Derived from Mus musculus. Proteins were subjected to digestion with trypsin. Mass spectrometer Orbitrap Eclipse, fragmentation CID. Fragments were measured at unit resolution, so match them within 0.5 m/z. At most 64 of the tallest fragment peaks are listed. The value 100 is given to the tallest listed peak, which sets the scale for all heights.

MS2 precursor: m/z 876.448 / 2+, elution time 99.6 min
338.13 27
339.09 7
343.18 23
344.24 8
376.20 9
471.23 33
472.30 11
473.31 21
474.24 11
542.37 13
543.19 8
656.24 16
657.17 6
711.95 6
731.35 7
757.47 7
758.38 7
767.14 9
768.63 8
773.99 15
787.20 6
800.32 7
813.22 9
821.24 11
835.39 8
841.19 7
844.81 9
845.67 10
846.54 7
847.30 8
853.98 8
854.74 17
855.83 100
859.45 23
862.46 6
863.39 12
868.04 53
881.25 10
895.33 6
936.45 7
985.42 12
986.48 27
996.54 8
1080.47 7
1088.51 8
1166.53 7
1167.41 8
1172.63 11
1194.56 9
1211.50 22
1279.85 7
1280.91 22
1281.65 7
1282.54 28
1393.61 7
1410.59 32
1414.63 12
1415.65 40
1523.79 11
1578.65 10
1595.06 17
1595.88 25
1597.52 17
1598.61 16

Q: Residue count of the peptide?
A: The peptide is 12 residues long.

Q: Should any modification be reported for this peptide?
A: Yes, it is modified: a TMT 6/10/11-plex tag on the N-terminus.

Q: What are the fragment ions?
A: 338.13 y2 +YR; 767.14 y5 +WNE; 1281.65 y10; 343.18 b1 +(+229.16)-L; 471.23 b2 +Q; 542.37 b3 +A; 656.24 b4 +N; 757.47 b5 +T; 985.42 b7 +DL; 1414.63 b10 +WNE; 862.46 y6-H2O; 863.39 y6-NH3; 472.30 b2 M+1; 657.17 b4 M+1

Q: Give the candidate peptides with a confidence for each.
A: (+229.16)-LQANTDLWNEYR
Match probability: 99%

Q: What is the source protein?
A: EPM2A-interacting protein 1 (Epm2aip1, Q8VEH5), residues 511 to 522.

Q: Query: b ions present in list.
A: b1, b2, b3, b4, b5, b7 and b10.